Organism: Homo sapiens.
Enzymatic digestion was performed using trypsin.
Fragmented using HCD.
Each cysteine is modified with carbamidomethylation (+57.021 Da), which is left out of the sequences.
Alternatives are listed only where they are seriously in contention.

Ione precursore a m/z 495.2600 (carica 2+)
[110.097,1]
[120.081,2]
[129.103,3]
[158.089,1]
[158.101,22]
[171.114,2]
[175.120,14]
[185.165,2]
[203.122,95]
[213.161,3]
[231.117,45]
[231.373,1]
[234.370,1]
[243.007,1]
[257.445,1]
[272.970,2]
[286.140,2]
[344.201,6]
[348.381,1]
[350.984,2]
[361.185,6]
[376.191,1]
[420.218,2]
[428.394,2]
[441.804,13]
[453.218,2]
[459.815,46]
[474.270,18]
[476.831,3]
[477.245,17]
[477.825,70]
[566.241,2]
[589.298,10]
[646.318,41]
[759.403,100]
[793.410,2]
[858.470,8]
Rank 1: MVLGDIADR
How sure: 0.99
Modifications: none
Error: +4.3 ppm
Bond coverage: 7 of 8
Order not fixed by the main ion series: A7-D8
What each peak is: 175.120: y1, 361.185: y3, 474.270: y4, 589.298: y5, 646.318: y6, 759.403: y7, 858.470: y8, 231.117: b2, 344.201: b3, 203.122: a2, 171.114: int LG, 185.165: int VL-CO, 213.161: int VL, 286.140: int LGD